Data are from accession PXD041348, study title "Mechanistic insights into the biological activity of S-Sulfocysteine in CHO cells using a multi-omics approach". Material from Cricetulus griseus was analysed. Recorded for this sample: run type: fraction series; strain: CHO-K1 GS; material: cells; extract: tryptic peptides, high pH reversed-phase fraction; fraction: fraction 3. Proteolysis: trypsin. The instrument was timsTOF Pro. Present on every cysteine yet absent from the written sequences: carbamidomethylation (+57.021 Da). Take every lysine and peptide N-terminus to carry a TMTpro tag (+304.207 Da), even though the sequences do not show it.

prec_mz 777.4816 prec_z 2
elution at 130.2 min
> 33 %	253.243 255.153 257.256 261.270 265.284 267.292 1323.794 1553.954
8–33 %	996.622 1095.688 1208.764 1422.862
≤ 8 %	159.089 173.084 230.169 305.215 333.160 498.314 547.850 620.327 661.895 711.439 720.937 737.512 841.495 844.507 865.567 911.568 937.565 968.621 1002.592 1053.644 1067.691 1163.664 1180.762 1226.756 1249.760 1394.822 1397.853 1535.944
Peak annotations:
737.512  b1
865.567  b2
996.622  b3
1095.688  b4
1208.764  b5
1323.794  b6
1422.862  b7
968.621  a3
1067.691  a4
1553.954  precursor
305.215  whole tag
Match: KQMVIDVL (99%)
Modified residues: only the fixed ones
Mass error: -1.4 ppm
Matched intensity: 29%
Observed mass: 1552.949 Da